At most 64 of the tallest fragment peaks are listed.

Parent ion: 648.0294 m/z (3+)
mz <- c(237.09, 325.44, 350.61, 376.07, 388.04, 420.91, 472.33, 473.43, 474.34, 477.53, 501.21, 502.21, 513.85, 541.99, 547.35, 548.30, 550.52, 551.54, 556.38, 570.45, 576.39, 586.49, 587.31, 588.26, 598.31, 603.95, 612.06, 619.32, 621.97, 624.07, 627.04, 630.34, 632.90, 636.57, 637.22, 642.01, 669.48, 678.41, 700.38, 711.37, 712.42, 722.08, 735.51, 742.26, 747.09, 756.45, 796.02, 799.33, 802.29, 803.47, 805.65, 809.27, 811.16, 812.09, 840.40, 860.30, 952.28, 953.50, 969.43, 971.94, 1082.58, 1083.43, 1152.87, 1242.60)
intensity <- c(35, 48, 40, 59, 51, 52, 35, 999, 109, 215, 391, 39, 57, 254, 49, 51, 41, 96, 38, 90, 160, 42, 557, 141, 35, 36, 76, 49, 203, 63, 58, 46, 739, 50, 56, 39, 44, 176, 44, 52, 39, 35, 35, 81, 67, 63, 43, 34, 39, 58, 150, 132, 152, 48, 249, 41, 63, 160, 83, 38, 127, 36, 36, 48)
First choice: [TMT6plex]-DGVPLEIEC[Carbamidomethyl]INPK[TMT6plex]
Estimated confidence: high
PTMs: a TMT 6/10/11-plex tag on the N-terminus, carbamidomethylation on C9 and a TMT 6/10/11-plex tag on K13
Theoretical neutral mass: 1941.0647 Da
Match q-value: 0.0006
Source protein: Copine-2 (Cpne2, P59108)
Protein positions: 257-269
Stretches of unproven order: G2-V3, P12-K13
Fragment annotation: 237.09 = y2²⁺, 473.43 = y2, 474.34 = y2 13C, 477.53 = b7²⁺, 501.21 = b3, 502.21 = b3 13C, 541.99 = b8²⁺, 551.54 = y7²⁺, 587.31 = y3, 588.26 = y3 13C, 598.31 = b4, 621.97 = b9²⁺, 678.41 = b10²⁺, 700.38 = y4, 711.37 = b5, 735.51 = b11²⁺, 799.33 = y12²⁺, 840.40 = b6, 953.50 = b7, 1082.58 = b8, 1083.43 = b8 13C, 1242.60 = b9

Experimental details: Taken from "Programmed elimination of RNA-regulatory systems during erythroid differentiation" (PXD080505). The study covers Homo sapiens and Mus musculus. Cleaved with trypsin. Tandem mass spectra were obtained by CID. Expect fragment mass errors of up to 0.5 m/z.